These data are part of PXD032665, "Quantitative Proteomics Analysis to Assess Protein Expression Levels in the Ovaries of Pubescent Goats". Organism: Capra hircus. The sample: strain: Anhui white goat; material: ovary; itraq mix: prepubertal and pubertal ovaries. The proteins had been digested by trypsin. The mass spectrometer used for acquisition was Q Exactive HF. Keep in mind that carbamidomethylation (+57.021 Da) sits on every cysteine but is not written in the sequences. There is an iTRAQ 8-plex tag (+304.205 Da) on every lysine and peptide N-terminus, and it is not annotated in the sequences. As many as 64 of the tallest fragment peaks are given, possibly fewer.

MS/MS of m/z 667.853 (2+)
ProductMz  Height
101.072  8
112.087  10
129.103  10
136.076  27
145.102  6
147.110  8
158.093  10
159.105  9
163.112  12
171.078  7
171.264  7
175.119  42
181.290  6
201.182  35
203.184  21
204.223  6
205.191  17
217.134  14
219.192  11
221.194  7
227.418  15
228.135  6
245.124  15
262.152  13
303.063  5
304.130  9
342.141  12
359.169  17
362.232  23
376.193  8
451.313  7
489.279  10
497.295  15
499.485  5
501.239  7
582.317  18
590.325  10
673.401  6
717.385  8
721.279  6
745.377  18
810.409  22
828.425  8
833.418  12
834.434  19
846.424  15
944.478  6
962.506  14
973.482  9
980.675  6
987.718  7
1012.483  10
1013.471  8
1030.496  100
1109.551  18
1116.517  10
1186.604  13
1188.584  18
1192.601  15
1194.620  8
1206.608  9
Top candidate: GYGYTINSR
Conf.: 99%
Could also be: none in contention
PTMs: only the fixed ones
Calculated mass: 1333.6933 Da
Explained intensity: 36%
Bonds covered: 8 of 8
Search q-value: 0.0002
Protein match: Multiple inositol polyphosphate phosphatase 1 (MINPP1, A0A8C2R7C9)
Residues: 326-334
Taxon: Capra hircus
Observed mass: 1333.691 Da
Annotation: immonium R-NH3 112.087 | immonium Y 136.076 | y1-NH3+ 158.093 | y1+ 175.119 | y2-NH3+ 245.124 | y2+ 262.152 | y3-NH3+ 359.169 | b1+ 362.232 | y3+ 376.193 | y4+ 489.279 | a2+ 497.295 | b3+ 582.317 | y5+ 590.325 | a4+ 717.385 | b4+ 745.377 | y7+ 810.409 | b5-H2O+ 828.425 | b5+ 846.424 | y8+ 973.482